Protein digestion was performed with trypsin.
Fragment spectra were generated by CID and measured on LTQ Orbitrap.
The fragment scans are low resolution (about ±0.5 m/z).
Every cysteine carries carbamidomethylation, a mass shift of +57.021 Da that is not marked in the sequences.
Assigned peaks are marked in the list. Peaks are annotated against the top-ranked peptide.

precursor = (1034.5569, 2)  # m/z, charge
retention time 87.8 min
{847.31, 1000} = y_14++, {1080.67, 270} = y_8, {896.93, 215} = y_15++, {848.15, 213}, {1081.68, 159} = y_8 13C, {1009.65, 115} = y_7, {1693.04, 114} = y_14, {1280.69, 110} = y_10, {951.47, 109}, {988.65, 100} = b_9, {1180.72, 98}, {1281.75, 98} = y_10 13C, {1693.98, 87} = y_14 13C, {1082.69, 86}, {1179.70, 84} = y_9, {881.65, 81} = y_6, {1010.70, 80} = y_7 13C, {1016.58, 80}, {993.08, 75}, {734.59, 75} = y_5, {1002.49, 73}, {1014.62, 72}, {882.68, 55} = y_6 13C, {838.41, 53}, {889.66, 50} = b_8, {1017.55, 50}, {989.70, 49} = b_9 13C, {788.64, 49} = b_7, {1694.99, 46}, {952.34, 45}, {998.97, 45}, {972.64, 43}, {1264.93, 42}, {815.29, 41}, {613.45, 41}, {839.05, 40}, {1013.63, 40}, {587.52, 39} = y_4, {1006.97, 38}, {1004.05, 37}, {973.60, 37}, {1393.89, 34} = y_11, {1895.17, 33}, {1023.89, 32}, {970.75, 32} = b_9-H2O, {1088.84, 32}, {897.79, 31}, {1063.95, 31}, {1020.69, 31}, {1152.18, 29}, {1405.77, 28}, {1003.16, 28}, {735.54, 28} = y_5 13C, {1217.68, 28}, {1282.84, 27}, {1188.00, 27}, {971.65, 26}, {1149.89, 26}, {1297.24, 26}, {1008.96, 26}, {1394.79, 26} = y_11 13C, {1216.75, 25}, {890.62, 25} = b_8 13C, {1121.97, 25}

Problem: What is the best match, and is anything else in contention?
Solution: YLVPSDITVAQFM[Oxidation]WIIR (0.90)

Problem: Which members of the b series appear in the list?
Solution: b7, b8 and b9.